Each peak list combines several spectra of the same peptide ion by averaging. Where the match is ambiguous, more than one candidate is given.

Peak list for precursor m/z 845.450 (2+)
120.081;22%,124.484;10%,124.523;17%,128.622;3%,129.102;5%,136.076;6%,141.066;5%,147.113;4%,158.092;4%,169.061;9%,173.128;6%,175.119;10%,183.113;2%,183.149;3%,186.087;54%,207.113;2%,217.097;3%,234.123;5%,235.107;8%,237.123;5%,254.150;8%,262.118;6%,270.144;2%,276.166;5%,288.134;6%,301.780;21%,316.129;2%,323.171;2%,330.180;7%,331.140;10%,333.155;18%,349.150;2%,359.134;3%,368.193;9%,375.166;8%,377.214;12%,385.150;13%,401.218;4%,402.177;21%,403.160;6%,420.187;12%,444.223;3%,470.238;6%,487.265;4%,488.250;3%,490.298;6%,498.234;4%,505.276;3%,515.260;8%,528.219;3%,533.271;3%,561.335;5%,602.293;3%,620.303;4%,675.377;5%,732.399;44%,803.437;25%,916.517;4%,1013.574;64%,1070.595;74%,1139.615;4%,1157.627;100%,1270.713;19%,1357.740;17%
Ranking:
1. ANFSLSGPLAGNALTTR (prob. 0.99)
Peak annotations: 1157.627 is y12; 1070.595 is y11; 1013.574 is y10; 186.087 is b2; 732.399 is y7; 803.437 is y8; 120.081 is F immonium; 402.177 is b4-H2O; 1270.713 is y13; 333.155 is b3; 1357.740 is y14; 420.187 is b4; 377.214 is y3; 175.119 is y1; 331.140 is NFS-H2O internal; 169.061 is b2-NH3; 515.260 is b5-H2O; 235.107 is FS internal; 262.118 is NF internal; 403.160 is b4-NH3; 490.298 is y4; 561.335 is y5; 276.166 is y2; 234.123 is NF-CO internal; 675.377 is y6; 916.517 is y9; 620.303 is b6; 1139.615 is y12-H2O; 158.092 is a2; 505.276 is a5; 533.271 is b5; 217.097 is FS-H2O internal; 602.293 is b6-H2O; 316.129 is b3-NH3; 349.150 is NFS internal; 207.113 is FS-CO internal

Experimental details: Sample origin: Escherichia coli. Fragmentation | HCD.